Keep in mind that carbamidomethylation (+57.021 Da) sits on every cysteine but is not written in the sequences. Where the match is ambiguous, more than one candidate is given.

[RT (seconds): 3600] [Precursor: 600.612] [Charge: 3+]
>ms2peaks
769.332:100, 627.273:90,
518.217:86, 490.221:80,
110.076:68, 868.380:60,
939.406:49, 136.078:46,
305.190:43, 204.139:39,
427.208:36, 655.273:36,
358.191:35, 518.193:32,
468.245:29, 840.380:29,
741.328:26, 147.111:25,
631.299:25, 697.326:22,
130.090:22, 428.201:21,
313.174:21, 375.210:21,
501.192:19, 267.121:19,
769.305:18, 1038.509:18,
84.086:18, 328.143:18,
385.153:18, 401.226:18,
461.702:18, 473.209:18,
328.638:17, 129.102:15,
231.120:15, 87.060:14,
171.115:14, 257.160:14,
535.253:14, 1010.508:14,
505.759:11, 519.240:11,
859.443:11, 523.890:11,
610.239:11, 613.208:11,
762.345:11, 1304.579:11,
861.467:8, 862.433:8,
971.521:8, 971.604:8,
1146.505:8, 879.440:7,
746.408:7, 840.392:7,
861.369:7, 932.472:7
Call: RGSGCHNVAVMYYTGK (confident)
Monoisotopic mass: 1798.8243 Da
Intensity explained: 46%
Bonds covered: 9 of 15
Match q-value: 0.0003
Source protein: Putative beta-lactamase HcpD (hcpD, O24968)
Protein's organism: Helicobacter pylori
Identified fragments:
mz,ion
627.273,a6
518.217,b5
490.221,a5
868.380,b8
939.406,b9
136.078,imm. Y
655.273,b6
468.245,y4
741.328,y13-18^2+
147.111,y1
631.299,y5
501.192,b5-17
769.305,b7
1038.509,b10
328.143,b6^2+
461.702,b9-17^2+
129.102,y1-18
762.345,y6
840.392,a8
932.472,y8

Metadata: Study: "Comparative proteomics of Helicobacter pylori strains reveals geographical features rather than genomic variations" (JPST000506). Experimental condition: organism: Helicobacter pylori. For digestion, trypsin was used.